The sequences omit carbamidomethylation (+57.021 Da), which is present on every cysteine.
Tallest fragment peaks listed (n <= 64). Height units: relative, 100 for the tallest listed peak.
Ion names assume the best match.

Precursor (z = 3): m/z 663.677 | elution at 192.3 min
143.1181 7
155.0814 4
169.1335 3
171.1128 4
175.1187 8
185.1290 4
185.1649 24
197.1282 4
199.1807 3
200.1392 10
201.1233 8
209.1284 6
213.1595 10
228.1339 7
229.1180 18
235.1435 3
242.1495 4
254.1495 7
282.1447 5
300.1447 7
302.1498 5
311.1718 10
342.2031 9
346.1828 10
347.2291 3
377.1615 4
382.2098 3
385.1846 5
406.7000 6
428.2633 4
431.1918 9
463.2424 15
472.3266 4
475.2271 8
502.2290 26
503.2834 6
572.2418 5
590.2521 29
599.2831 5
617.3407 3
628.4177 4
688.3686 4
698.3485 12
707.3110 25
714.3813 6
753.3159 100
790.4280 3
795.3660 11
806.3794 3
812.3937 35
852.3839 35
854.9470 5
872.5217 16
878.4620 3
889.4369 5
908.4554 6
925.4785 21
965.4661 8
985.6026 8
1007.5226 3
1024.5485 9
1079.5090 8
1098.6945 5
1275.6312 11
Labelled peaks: y1 (175.1187), y3 (346.1828), y4 (475.2271), y5 (590.2521), y6 (753.3159), y6++ (377.1615), y7 (852.3839), y8 (965.4661), y9 (1079.5090), y11 (1275.6312), b2 (213.1595), b7 (714.3813), b10 (1024.5485), y5-H2O (572.2418), b10-NH3 (1007.5226), a2 (185.1649), internal PG (155.0814), internal VP-CO (169.1335), internal VP (197.1282), internal NL-CO (200.1392), internal NL (228.1339), internal VPG (254.1495), internal PGF (302.1498), internal PVN (311.1718), internal APVN (382.2098), internal PGFE (431.1918), internal PGFEA (502.2290), internal PGFEAP (599.2831)
Possible identities:
  LVPGFEAPVNLVYS[Formyl]EGNR: 90%
PTMs: formylation on S14; Backbone bonds with an ion: 10 of 17; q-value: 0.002; Neutral mass: 1988.009 Da

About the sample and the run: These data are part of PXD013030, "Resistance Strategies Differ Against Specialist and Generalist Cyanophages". Experimental condition: organism: Synechococcus; treatment: cyanophage infection. The sample was digested using trypsin. The instrument was Q Exactive, and the fragmentation method was HCD.